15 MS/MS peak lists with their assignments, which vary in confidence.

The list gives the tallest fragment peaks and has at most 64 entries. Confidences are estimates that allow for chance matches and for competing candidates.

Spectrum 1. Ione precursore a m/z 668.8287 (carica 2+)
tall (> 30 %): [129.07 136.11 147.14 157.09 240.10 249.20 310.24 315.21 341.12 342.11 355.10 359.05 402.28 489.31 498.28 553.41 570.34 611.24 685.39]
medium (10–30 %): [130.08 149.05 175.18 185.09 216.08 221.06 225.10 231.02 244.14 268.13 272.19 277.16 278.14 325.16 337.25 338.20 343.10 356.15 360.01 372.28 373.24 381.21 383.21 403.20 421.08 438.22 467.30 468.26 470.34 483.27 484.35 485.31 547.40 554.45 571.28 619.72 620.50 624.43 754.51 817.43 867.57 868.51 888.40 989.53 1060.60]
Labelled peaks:
- 147.14: y1 +K
- 402.28: y4 +PSA
- 489.31: y5 +S
- 685.39: y7 +PV
- 483.27: y9++ +LS[Phospho]
- 244.14: b2 +NE
- 372.28: b3 +K
- 129.07: y1-H2O
- 754.51: y8-H3PO4
- 867.57: y9-H3PO4
- 498.28: y10-H3PO4++
- 355.10: b3-NH3
- 467.30: b4-H2O
- 216.08: a2
- 624.43: a5
- 403.20: y4 iso1
- 868.51: y9-H3PO4 iso1
Matches:
1. NEKLS[Phospho]PVSPSAK (very high, 99%)

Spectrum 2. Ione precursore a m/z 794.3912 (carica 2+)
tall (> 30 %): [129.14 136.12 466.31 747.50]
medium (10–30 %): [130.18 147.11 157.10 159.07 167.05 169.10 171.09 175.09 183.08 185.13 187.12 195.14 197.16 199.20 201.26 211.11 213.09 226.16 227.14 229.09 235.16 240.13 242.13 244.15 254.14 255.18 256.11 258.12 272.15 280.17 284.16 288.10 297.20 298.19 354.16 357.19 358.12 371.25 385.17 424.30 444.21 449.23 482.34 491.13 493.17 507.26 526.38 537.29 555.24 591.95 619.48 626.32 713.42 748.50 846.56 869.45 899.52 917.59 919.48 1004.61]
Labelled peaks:
- 175.09: y1 +R
- 272.15: y2 +P
- 466.31: y4 +PP
- 537.29: y5 +A
- 747.50: y7 +PI
- 846.56: y8 +V
- 917.59: y9 +A
- 1004.61: y10 +S
- 157.10: y1-H2O
- 254.14: y2-H2O
- 449.23: y4-NH3
- 171.09: b2-H3PO4
- 258.12: b3-H3PO4
- 371.25: b4-H3PO4
- 748.50: y7 iso1
Matches:
1. TS[Phospho]SLDSAVPIAPPPR (low, 55%)
2. TSS[Phospho]LDSAVPIAPPPR (very low, 25%)
3. T[Phospho]SSLDSAVPIAPPPR (very low, 15%)

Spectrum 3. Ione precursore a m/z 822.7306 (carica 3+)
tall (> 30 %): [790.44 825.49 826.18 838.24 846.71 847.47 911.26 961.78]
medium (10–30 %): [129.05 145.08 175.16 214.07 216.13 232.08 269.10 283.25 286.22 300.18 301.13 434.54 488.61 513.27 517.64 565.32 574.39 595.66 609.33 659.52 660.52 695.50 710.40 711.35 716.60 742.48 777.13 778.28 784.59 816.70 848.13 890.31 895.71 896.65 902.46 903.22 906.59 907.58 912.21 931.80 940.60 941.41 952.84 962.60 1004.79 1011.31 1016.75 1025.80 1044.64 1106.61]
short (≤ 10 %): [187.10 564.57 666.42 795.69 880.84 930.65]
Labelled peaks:
- 175.16: y1 +R
- 513.27: y4 +PLQ
- 895.71: y14++
- 145.08: b2 +SG
- 232.08: b3 +S
- 911.26: y15-H3PO4++
- 961.78: y16-H3PO4++
- 214.07: b3-H2O
- 301.13: b4-H2O
- 846.71: y14-H3PO4++ or y13++
- 1025.80: y17-H3PO4++ or b18++
- 790.44: precursor-H3PO4+++
Matches:
1. SGSSQTEPYLERPS[Phospho]PTRPLQR (high, 85%)
2. SGSSQTEPYLERPSPT[Phospho]RPLQR (very low, 10%)

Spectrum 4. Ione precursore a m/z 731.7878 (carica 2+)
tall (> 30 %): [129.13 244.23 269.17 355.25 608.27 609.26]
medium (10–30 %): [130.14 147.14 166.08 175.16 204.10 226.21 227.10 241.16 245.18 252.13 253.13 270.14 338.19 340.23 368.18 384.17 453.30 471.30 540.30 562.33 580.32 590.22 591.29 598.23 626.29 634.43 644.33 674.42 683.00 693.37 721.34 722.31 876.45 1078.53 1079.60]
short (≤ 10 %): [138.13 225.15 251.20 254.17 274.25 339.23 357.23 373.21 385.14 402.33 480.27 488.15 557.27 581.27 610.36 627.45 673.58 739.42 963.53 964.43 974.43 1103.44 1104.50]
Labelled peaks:
- 147.14: y1 +K
- 244.23: y2 +P
- 373.21: y3 +E
- 540.30: y9++
- 269.17: b2 +MH
- 384.17: b3 +D
- 471.30: b4 +S
- 608.27: b5 +H
- 721.34: b6 +L
- 129.13: y1-H2O
- 226.21: y2-H2O
- 355.25: y3-H2O
- 557.27: y5-H3PO4
- 644.33: y6-H3PO4
- 974.43: y8-H2O
- 251.20: b2-H2O
- 590.22: b5-H2O
- 241.16: a2
- 580.32: a5
- 693.37: a6
- 683.00: precursor-H3PO4++
- 385.14: b3 iso1
- 722.31: b6 iso1
Matches:
1. MHDSHLSS[Phospho]DEPK (moderate, 70%)
2. MHDSHLS[Phospho]SDEPK (very low, 25%)

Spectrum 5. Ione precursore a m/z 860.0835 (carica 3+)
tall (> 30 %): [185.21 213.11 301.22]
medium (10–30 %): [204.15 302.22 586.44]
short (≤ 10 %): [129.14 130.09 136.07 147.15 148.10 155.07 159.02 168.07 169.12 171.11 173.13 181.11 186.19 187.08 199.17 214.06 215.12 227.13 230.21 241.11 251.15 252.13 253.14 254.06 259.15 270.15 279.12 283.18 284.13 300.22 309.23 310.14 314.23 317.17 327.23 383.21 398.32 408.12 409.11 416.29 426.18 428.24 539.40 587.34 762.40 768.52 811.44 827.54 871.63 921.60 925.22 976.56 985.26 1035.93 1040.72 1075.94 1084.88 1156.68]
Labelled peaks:
- 147.15: y1 +K
- 204.15: y2 +G
- 301.22: y3 +P
- 416.29: y4 +D
- 586.44: y6 +GL
- 213.11: b2 +VL
- 314.23: b3 +T
- 129.14: y1-H2O
- 130.09: y1-NH3
- 283.18: y3-H2O
- 398.32: y4-H2O
- 1156.68: y11-H3PO4
- 871.63: y16-H3PO4++
- 985.26: y18-H3PO4++
- 976.56: b18-H3PO4++
- 185.21: a2
- 587.34: y6 iso1
Matches:
1. VLTPTQVMNRPSSIS[Phospho]WDGLDPGK (low, 55%)
2. VLTPTQVMNRPSS[Phospho]ISWDGLDPGK (very low, 25%)
3. VLTPTQVMNRPS[Phospho]SISWDGLDPGK (very low, 15%)

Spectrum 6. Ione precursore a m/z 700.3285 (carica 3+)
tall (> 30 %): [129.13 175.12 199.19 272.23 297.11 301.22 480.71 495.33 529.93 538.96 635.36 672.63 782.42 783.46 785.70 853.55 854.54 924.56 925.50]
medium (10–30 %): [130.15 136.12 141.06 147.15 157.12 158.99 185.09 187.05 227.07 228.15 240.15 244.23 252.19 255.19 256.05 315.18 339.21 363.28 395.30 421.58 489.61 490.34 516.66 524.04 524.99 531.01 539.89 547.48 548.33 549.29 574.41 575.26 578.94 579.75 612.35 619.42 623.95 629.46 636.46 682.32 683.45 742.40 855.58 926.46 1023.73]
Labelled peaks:
- 175.12: y1 +R
- 272.23: y2 +P
- 548.33: y4 +LY
- 635.36: y5 +S
- 782.42: y6 +F
- 853.55: y7 +A
- 924.56: y8 +A
- 315.18: b3 +RAS
- 495.33: b9++
- 538.96: b10++ +S
- 623.95: b12++ +VA
- 157.12: y1-H2O
- 255.19: y2-NH3
- 683.45: y13-H3PO4++
- 129.13: a1
- 136.12: Y immonium
- 636.46: y5 iso1
- 783.46: y6 iso1
Matches:
1. RASPHSS[Phospho]GESVAAFSLYPR (low, 45%)
2. RAS[Phospho]PHSSGESVAAFSLYPR (very low, 35%)
3. RASPHS[Phospho]SGESVAAFSLYPR (very low, 10%)
4. RASPHSSGES[Phospho]VAAFSLYPR (very low, 5%)

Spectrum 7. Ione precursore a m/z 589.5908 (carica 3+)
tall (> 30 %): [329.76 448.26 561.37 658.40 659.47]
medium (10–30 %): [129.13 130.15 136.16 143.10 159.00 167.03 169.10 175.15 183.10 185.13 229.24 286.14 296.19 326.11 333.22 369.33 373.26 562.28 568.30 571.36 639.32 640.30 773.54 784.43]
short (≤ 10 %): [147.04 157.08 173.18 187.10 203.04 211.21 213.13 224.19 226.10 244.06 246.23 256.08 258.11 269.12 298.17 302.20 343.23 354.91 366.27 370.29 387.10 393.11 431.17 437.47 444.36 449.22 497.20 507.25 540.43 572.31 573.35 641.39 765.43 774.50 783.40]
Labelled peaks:
- 175.15: y1 +R
- 246.23: y2 +A
- 333.22: y3 +S
- 448.26: y4 +D
- 561.37: y5 +L
- 658.40: y6 +P
- 329.76: y6++
- 773.54: y7 +D
- 203.04: b2 +DS
- 298.17: b6++
- 431.17: y4-NH3
- 185.13: b2-H2O
- 343.23: b4-H3PO4
- 497.20: b6-H3PO4
- 568.30: b7-H3PO4
- 639.32: b8-H3PO4
- 783.40: b10-H3PO4
- 449.22: y4 iso1
- 562.28: y5 iso1
- 659.47: y6 iso1
- 774.50: y7 iso1
Matches:
1. DSAS[Phospho]PGAASGLDPLDSAR (high, 85%)
2. DS[Phospho]ASPGAASGLDPLDSAR (very low, 5%)
3. DSASPGAAS[Phospho]GLDPLDSAR (very low, 5%)

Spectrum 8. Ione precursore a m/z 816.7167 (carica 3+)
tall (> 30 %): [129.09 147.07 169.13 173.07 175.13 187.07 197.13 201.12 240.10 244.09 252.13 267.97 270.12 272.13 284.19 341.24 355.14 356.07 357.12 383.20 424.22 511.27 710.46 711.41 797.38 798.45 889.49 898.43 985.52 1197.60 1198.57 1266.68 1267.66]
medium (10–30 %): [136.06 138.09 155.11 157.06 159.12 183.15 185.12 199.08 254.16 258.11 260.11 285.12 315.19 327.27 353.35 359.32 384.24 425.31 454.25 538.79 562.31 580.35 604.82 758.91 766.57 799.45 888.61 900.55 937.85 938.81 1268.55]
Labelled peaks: none
Matches: no confident match

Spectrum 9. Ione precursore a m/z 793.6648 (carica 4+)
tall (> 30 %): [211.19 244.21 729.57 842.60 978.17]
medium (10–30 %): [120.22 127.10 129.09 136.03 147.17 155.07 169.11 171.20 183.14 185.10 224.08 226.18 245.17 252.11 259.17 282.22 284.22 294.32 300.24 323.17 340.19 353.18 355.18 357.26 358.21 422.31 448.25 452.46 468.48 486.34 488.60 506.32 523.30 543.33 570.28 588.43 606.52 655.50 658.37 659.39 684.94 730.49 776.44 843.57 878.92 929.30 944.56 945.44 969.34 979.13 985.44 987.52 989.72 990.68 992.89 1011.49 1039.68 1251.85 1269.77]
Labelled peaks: none
Matches: unidentified

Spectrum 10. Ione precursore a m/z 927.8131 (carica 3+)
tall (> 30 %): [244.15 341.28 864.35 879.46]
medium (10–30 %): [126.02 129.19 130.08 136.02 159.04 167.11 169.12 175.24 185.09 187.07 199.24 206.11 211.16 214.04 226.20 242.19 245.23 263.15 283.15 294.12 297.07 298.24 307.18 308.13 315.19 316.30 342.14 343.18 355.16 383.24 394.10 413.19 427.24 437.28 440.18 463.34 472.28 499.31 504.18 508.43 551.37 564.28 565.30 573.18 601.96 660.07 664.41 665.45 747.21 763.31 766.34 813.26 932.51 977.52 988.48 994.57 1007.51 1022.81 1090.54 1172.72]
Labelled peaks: none
Matches: not identified

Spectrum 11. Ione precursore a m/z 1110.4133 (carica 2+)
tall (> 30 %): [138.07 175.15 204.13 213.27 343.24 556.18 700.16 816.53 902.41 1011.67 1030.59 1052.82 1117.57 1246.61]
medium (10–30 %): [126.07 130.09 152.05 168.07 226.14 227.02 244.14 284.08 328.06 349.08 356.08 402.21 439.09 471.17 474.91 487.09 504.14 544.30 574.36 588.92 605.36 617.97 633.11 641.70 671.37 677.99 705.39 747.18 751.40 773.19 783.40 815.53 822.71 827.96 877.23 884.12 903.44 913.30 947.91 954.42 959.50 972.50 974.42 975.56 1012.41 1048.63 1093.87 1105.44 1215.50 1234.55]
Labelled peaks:
- 175.15: y1 +R
- 343.24: y3 +PA
- 913.30: y9
- 1215.50: y13
- 402.21: b4
- 747.18: b7 +TED
- 556.18: y6-H3PO4
- 671.37: y7-H3PO4
- 815.53: y9-H3PO4
- 902.41: y10-H3PO4
- 1030.59: y12-H3PO4
- 1117.57: y13-H3PO4
- 1246.61: y14-H3PO4
- 903.44: y10-H3PO4 iso1
Matches:
1. ASQDTEDEESGASGSDSGS[Phospho]PAR (low, 55%)
2. ASQDTEDEESGASGSDS[Phospho]GSPAR (very low, 30%)
3. ASQDTEDEESGASGS[Phospho]DSGSPAR (very low, 10%)

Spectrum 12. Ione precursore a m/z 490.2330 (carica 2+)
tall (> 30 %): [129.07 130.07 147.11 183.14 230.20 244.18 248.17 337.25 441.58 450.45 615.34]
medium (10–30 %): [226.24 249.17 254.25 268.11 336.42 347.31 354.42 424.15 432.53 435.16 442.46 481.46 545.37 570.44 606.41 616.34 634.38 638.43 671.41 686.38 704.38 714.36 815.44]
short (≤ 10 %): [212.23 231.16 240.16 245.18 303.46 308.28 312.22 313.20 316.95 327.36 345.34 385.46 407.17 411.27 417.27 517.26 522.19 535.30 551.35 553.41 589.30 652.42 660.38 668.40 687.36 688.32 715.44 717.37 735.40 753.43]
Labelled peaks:
- 147.11: y1 +K
- 615.34: y5
- 308.28: y5++
- 714.36: y6 +V
- 129.07: y1-H2O
- 517.26: y5-H3PO4
- 753.43: y7-H3PO4
- 248.17: b2-H2O
- 347.31: b3-H2O
- 735.40: b7-H3PO4
- 815.44: b7-H2O
- 337.25: a3
- 551.35: a5
- 441.58: precursor-H3PO4++
- 481.46: precursor-H2O++
- 715.44: y6 iso1
Matches:
1. QHVTLSS[Phospho]K (moderate, 70%)
2. QHVTLS[Phospho]SK (very low, 15%)
3. QHVT[Phospho]LSSK (very low, 15%)

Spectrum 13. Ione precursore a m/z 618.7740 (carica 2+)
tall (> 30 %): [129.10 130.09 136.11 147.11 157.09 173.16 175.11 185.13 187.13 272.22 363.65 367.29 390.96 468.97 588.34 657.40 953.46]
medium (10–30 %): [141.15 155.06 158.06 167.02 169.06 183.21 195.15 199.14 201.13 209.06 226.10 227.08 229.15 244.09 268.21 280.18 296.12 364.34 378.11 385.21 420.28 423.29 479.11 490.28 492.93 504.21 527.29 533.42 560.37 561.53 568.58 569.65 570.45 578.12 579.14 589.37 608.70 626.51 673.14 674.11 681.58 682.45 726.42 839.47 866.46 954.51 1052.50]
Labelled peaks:
- 423.29: y3 +FTR
- 560.37: y4 +H
- 657.40: y5 +P
- 157.09: y1-H2O
- 726.42: y6-H3PO4
- 363.65: y6-H3PO4++
- 839.47: y7-H3PO4
- 185.13: b2-H2O
- 579.14: b6-H3PO4
- 272.22: a3
- 385.21: a4
- 175.11: y1 or a2
Matches:
1. DSPIS[Phospho]PHFTR (high, 90%)
2. DS[Phospho]PISPHFTR (very low, 10%)

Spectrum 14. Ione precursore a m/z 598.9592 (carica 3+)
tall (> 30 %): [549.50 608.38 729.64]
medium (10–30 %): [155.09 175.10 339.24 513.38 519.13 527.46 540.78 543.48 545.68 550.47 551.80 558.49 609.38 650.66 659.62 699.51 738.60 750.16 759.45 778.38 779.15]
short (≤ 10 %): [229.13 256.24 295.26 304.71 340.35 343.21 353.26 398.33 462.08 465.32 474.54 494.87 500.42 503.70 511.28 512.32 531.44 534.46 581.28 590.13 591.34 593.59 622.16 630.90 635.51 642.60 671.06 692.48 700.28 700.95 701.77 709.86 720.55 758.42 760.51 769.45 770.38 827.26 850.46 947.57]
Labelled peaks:
- 175.10: y1 +R
- 343.21: y3 +PA
- 511.28: y5 +PA
- 256.24: y5++
- 608.38: y6 +P
- 304.71: y6++
- 494.87: y9++ +GRS[Phospho]
- 543.48: y10++ +P
- 671.06: y13++ +GPT
- 699.51: y14++ +G
- 750.16: y15++ +T
- 778.38: y16++ +G
- 551.80: y17+++ +P
- 398.33: b5
- 229.13: y2-NH3
- 758.42: y7-NH3
- 339.24: y7-H3PO4++
- 650.66: y14-H3PO4++
- 700.95: y15-H3PO4++
- 729.64: y16-H3PO4++
- 545.68: b13-H3PO4++ or y17-H2O+++
- 642.60: y12++ or b15-H3PO4++
Matches:
1. AAPGTGGPTPGRS[Phospho]PPAPAR (high, 90%)
2. AAPGTGGPT[Phospho]PGRSPPAPAR (very low, 5%)

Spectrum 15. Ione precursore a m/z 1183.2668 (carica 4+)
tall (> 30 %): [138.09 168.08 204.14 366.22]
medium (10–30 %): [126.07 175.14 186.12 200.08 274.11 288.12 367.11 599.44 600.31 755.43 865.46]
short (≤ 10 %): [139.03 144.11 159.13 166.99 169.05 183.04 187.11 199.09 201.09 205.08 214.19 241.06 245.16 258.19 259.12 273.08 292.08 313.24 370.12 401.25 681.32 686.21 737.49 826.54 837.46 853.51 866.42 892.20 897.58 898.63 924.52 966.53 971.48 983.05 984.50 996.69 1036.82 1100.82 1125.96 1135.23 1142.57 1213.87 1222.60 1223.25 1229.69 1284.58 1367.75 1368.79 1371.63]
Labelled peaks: none
Matches: not identified

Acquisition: The sample analysed here came from Mus musculus. The mass spectrometer was Orbitrap Fusion Lumos. The fragment scans are low resolution (about ±0.5 m/z).